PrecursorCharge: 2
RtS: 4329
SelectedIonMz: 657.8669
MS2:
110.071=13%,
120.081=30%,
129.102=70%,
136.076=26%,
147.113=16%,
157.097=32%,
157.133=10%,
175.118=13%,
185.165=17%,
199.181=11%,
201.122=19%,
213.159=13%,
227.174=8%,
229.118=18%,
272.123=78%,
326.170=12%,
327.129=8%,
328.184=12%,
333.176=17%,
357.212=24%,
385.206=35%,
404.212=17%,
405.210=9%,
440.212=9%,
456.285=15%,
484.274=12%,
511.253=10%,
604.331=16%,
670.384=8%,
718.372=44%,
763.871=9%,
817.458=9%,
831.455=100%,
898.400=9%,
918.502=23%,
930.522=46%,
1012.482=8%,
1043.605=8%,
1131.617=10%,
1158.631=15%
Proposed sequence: GVDLVLNSLAGEK (prob. 99%)
PTMs: none
Molecular formula: C57H99N15O20
Theoretical neutral mass: 1313.7191 Da
Precursor mass error: +0.1 ppm
Explained intensity: 71%
Taxon: Nasonia vitripennis
Observed mass: 1313.719 Da
Residues the ladder does not order: G1-V2, S8-L9, G11-E12
Explained peaks: 129.102 -> a2 | 147.113 -> y1 | 157.097 -> b2 | 185.165 -> LV-CO internal | 201.122 -> SL internal | 213.159 -> LV internal | 229.118 -> DL internal | 272.123 -> b3 | 328.184 -> VDL internal | 333.176 -> y3 | 357.212 -> a4 | 385.206 -> b4 | 404.212 -> y4 | 484.274 -> b5 | 604.331 -> y6 | 718.372 -> y7 | 831.455 -> y8 | 930.522 -> y9 | 1043.605 -> y10 | 1158.631 -> y11

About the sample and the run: The biological material was derived from Nasonia vitripennis. The peptides come from proteins digested with trypsin. Instrument used: Q Exactive HF.